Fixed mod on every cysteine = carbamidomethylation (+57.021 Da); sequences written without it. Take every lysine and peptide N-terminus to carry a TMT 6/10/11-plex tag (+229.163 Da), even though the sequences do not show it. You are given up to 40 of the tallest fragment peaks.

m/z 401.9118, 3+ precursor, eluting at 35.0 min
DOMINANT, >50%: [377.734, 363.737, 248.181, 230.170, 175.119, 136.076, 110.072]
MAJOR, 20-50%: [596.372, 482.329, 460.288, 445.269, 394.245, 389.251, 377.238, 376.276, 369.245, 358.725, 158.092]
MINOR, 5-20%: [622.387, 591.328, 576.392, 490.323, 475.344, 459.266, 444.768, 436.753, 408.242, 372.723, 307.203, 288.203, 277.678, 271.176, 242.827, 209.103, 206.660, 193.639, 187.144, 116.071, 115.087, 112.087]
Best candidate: RLNMATLR (almost certain)
PTMs: only the fixed ones
Elemental formula: C48[13C]4H95N16[15N]O13S
Calculated monoisotopic mass: 1202.7121 Da
Precursor error: +1.3 ppm
Share of listed intensity explained: 37%
Cleavages seen: 6 of 7
Organism: Homo sapiens
Residues the ladder does not order: L2-N3
Peak identities:
ion	m/z
y1	175.119
y2	288.203
y3	389.251
y4	460.288
y5	591.328
b1++	193.639
b3++	307.203
b4++	372.723
b5++	408.242
y1-NH3	158.092
y2-NH3	271.176
b2-NH3	482.329
b3-NH3	596.372
imm. R-NH3	112.087
tag ion	230.170

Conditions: The sample analysed here came from Homo sapiens. Conditions of this sample: run type: fraction series; material: cells; fraction: 8. The peptides result from digestion with trypsin. Which instrument and fragmentation? Q Exactive HF and HCD.